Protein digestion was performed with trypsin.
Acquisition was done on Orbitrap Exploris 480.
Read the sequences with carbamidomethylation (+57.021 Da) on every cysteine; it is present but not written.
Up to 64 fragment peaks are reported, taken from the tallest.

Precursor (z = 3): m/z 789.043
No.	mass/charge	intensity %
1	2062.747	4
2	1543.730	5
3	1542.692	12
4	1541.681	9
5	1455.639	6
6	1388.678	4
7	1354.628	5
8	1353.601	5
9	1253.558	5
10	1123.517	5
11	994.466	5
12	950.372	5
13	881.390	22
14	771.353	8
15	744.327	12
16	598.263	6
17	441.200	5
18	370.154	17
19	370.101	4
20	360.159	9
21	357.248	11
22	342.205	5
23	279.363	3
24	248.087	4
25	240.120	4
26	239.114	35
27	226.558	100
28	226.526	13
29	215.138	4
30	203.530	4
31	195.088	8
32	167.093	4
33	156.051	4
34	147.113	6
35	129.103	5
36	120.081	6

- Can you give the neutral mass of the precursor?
  With 1.00728 as the proton mass, (m/z − 1.00728) × 3 = 2364.107 Da.

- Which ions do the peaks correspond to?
  744.327 = y5 | 881.390 = y6 +H | 441.200 = y6 2+ | 994.466 = y7 +I | 1123.517 = y8 +E | 1353.601 = y10 +TE | 1541.681 = y12 +ST | 771.353 = y12 2+ | 239.114 = b2 +TH | 370.154 = b3 +M | 598.263 = b5 +LD | 342.205 = LDL internal | 360.159 = MLD internal | 1542.692 = y12 13C

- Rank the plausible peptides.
  THMLDLISTTEEIHYENYR
Chance of being right: 99%
Alternatives: -

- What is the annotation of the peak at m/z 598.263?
  The signal at m/z 598.263 corresponds to b5, namely the first 5 residues (THMLD), charge 1+.